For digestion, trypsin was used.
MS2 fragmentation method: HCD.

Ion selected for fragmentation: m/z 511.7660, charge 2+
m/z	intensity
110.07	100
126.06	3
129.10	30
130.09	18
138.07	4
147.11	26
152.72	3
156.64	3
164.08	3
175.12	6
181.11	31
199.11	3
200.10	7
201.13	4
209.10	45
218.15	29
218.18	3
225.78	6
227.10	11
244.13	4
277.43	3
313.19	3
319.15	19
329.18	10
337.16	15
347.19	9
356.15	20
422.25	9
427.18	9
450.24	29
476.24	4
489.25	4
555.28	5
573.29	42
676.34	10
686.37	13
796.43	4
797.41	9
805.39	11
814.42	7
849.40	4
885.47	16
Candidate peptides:
1) HAQLPEEAK (confidence 99%)
Error: -1.8 ppm
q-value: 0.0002
Precursor neutral mass: 1021.517 Da
Fragment annotation: immonium H (110.07), y1-H2O (129.10), y1-NH3 (130.09), y1 (147.11), a2 (181.11), internal PE-CO (199.11), internal AQ (200.10), y2-NH3 (201.13), b2 (209.10), y2 (218.15), internal PE (227.10), internal AQL (313.19), b3-H2O (319.15), y3-H2O (329.18), b3 (337.16), y3 (347.19), internal PEE (356.15), a4 (422.25), internal PEEA (427.18), b4 (450.24), y4 (476.24), y5-H2O (555.28), y5 (573.29), b6 (676.34), y6 (686.37), y7-NH3 (797.41), b7 (805.39), y8 (885.47)